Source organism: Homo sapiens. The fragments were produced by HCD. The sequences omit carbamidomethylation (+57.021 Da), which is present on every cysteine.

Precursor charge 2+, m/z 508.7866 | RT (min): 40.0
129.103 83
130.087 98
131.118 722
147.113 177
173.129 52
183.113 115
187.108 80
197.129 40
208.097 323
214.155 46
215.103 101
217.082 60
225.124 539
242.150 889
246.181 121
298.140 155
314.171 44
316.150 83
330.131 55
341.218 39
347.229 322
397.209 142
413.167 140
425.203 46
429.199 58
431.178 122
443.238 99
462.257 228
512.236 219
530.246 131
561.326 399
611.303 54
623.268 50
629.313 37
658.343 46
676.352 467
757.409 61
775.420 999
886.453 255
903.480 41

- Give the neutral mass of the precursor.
  1015.559 Da, obtained as 2 × (m/z − 1.00728).

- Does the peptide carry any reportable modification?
  The answer is no.

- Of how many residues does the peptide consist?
  It contains 9 residues.

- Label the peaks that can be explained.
  147.113 = y1 | 246.181 = y2 | 347.229 = y3 | 462.257 = y4 | 561.326 = y5 | 676.352 = y6 | 775.420 = y7 | 903.480 = y8 | 242.150 = b2 | 341.218 = b3 | 129.103 = y1-H2O | 130.087 = y1-NH3 | 658.343 = y6-H2O | 757.409 = y7-H2O | 886.453 = y8-NH3 | 443.238 = y8-H2O^2 | 225.124 = b2-NH3 | 214.155 = a2 | 187.108 = int VD-CO | 215.103 = int VD | 217.082 = int DT | 298.140 = int VDT-H2O | 314.171 = int VDV | 316.150 = int VDT | 330.131 = int DVD | 429.199 = int VDVD | 431.178 = int DVDT

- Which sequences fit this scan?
    LQVDVDTVK, probability 99%